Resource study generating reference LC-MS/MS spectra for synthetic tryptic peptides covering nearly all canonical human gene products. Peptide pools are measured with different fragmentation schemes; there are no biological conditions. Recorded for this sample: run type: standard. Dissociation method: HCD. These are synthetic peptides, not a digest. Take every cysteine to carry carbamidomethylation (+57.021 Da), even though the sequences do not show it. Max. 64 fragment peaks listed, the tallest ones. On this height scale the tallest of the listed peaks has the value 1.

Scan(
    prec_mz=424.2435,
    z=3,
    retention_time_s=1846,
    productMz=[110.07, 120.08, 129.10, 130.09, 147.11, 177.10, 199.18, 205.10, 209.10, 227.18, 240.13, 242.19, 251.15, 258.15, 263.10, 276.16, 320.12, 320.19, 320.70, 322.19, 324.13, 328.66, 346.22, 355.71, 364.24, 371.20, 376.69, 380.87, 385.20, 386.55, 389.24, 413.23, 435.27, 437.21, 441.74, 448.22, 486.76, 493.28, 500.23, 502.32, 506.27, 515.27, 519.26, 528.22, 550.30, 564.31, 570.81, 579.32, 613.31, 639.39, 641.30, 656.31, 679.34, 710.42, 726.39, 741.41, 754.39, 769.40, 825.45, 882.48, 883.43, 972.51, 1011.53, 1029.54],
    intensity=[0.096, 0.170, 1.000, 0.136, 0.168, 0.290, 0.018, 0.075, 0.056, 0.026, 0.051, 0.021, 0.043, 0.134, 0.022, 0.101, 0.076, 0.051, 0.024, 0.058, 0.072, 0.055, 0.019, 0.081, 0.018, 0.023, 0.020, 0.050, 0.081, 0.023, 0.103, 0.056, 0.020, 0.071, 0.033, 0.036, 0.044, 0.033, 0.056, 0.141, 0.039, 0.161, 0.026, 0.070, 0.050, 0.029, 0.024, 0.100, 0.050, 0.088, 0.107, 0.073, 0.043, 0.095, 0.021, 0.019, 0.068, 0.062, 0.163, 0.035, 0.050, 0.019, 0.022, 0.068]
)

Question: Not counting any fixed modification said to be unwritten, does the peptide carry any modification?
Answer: No, none.

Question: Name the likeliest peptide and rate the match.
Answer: IKGFDAHLLEK (0.99)

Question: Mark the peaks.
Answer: 129.10 -> y(1)-H2O; 177.10 -> int(GF-CO); 120.08 -> F immonium; 147.11 -> y(1); 825.45 -> y(7); 515.27 -> y(9) 2+; 502.32 -> y(4); 130.09 -> y(1)-NH3; 258.15 -> y(2)-H2O; 389.24 -> y(3); 276.16 -> y(2); 579.32 -> y(10) 2+; 110.07 -> H immonium; 710.42 -> y(6); 639.39 -> y(5); 385.20 -> b(7) 2+; 355.71 -> y(6) 2+; 320.12 -> int(GFD); 205.10 -> int(GF); 324.13 -> int(DAH); 437.21 -> int(DAHL); 1029.54 -> y(9); 769.40 -> b(7); 322.19 -> int(AHL); 209.10 -> int(AH); 413.23 -> y(7) 2+; 320.19 -> y(5) 2+; 486.76 -> y(8) 2+; 251.15 -> int(HL); 506.27 -> y(9)-H2O 2+; 448.22 -> int(KGFD); 882.48 -> b(8); 441.74 -> b(8) 2+; 493.28 -> int(HLLE); 227.18 -> int(LL); 570.81 -> y(10)-NH3 2+; 386.55 -> y(10) 3+; 1011.53 -> y(9)-H2O; 263.10 -> int(FD); 242.19 -> b(2); 376.69 -> b(7)-NH3 2+; 435.27 -> int(AHLL); 741.41 -> a(7); 972.51 -> y(8); 199.18 -> int(LL-CO); 364.24 -> int(HLL)